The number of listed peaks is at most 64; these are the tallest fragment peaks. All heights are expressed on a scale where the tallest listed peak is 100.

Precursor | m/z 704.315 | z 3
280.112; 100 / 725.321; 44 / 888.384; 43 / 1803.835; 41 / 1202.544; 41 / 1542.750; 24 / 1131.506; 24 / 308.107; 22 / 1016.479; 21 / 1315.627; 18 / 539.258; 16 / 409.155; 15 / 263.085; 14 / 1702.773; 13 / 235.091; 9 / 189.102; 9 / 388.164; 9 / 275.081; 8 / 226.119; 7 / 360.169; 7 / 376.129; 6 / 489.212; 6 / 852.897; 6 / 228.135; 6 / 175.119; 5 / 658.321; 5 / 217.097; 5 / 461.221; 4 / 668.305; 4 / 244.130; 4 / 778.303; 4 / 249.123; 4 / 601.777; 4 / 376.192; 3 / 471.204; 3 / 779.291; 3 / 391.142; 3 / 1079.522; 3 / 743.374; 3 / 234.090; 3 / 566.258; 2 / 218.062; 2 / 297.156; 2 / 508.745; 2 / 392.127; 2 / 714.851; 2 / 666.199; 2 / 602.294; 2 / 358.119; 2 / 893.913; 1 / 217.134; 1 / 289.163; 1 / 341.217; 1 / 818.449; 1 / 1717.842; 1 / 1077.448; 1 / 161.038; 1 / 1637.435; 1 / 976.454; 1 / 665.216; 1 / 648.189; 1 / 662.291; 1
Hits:
- C(cam)FTC(cam)GGLIADKYGEYSNR [confident]
Formula: C90H135N25O30S2
Intensity explained: 83%
Protein's organism: Nitrososphaera viennensis
Neutral mass: 2109.923 Da
Ions assigned:
280.112; 100 <a2> / 725.321; 44 <y6> / 888.384; 43 <y7> / 1803.835; 41 <y16> / 1202.544; 41 <y10> / 1542.750; 24 <y14> / 1131.506; 24 <y9> / 308.107; 22 <b2> / 1016.479; 21 <y8> / 1315.627; 18 <y11> / 539.258; 16 <y4> / 409.155; 15 <b3> / 263.085; 14 <none> / 1702.773; 13 <y15> / 235.091; 9 <none> / 189.102; 9 <none> / 388.164; 9 <internal-C(cam)GGL> / 275.081; 8 <internal-C(cam)GG> / 226.119; 7 <none> / 360.169; 7 <none> / 376.129; 6 <internal-TC(cam)GG> / 489.212; 6 <none> / 852.897; 6 <none> / 228.135; 6 <internal-GGL> / 175.119; 5 <y1> / 658.321; 5 <y11++> / 217.097; 5 <none> / 461.221; 4 <none> / 668.305; 4 <y5> / 244.130; 4 <internal-DK> / 778.303; 4 <b7-H2O> / 249.123; 4 <internal-FT> / 601.777; 4 <y10++> / 376.192; 3 <y3> / 471.204; 3 <none> / 779.291; 3 <none> / 391.142; 3 <b3-H2O> / 1079.522; 3 <none> / 743.374; 3 <y13++> / 234.090; 3 <none> / 566.258; 2 <y9++> / 218.062; 2 <none> / 297.156; 2 <none> / 508.745; 2 <y8++> / 392.127; 2 <none> / 714.851; 2 <none> / 666.199; 2 <none> / 602.294; 2 <none> / 358.119; 2 <none> / 893.913; 1 <y16-NH3++> / 217.134; 1 <none> / 289.163; 1 <y2> / 341.217; 1 <internal-GGLI> / 818.449; 1 <none> / 1717.842; 1 <none> / 1077.448; 1 <b10-H2O> / 161.038; 1 <none> / 1637.435; 1 <none> / 976.454; 1 <none> / 665.216; 1 <b6-H2O> / 648.189; 1 <none> / 662.291; 1 <none>

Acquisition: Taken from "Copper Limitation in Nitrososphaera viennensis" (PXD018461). The sample is from Nitrososphaera viennensis EN76. The sample: strain: EN76; material: cells; treatment: copper limitation (TETA chelator); time: 13 days; extract: TRIzol protein extract. The proteins were cleaved with trypsin. The mass spectrometer was Q Exactive Plus. Peaks come from MaxQuant's processed lists, in which most multiply charged fragments are given as 1+.